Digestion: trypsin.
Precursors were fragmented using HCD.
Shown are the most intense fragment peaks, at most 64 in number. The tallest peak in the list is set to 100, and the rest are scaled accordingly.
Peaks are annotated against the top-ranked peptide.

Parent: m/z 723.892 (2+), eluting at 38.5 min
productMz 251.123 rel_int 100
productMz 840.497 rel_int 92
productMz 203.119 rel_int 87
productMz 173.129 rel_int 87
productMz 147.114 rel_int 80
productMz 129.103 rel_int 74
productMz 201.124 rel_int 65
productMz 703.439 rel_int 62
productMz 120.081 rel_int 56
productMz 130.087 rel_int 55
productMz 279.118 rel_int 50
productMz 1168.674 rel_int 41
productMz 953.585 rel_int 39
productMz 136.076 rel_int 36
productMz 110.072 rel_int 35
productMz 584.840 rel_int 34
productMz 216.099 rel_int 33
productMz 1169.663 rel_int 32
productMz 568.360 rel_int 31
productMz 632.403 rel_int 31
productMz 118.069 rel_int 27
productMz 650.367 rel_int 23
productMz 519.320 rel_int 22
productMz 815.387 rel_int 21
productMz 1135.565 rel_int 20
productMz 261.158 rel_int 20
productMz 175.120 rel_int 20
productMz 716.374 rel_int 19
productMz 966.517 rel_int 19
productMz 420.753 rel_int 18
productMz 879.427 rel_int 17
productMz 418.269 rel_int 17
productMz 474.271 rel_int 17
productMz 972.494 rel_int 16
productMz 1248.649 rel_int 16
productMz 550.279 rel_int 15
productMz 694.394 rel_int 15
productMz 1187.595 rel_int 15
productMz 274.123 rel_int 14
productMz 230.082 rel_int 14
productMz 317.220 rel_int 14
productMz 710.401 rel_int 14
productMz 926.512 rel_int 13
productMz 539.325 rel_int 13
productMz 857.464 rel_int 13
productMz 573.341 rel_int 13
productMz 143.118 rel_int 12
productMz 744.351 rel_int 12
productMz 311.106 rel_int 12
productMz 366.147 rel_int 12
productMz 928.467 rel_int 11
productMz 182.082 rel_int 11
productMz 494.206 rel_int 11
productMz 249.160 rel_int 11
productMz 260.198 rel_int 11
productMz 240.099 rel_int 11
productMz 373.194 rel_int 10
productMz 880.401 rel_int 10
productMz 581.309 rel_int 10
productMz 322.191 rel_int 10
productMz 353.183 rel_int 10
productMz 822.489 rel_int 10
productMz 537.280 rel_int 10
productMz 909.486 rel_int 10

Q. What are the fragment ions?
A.
147.114,y1 +K
260.198,y2 +I
317.220,y3 +G
418.269,y4 +T
519.320,y5 +T
632.403,y6 +L
703.439,y7 +A
840.497,y8 +H
420.753,y8^2
953.585,y9 +L
1168.674,y11 +SQ
584.840,y11^2
650.367,y12^2 +M
279.118,b2 +FM
366.147,b3 +S
494.206,b4 +Q
744.351,b6 +LH
815.387,b7 +A
928.467,b8 +L
1187.595,b11 +TTG
129.103,y1-H2O
130.087,y1-NH3
822.489,y8-H2O
251.123,a2
216.099,int SQ
322.191,int LHA
110.072,immonium H
120.081,immonium F

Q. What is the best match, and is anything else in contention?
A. FMSQLHALTTGIK
Posterior probability: 99%
Further peaks fit a co-eluting peptide: TVLYDFHVVNGGK (2+, m/z 724.88): b2 201.124, y3 261.158, y5 474.271, y6 573.341, y7 710.401, y8 857.464, y9 972.494, y10 1135.565, y11 1248.649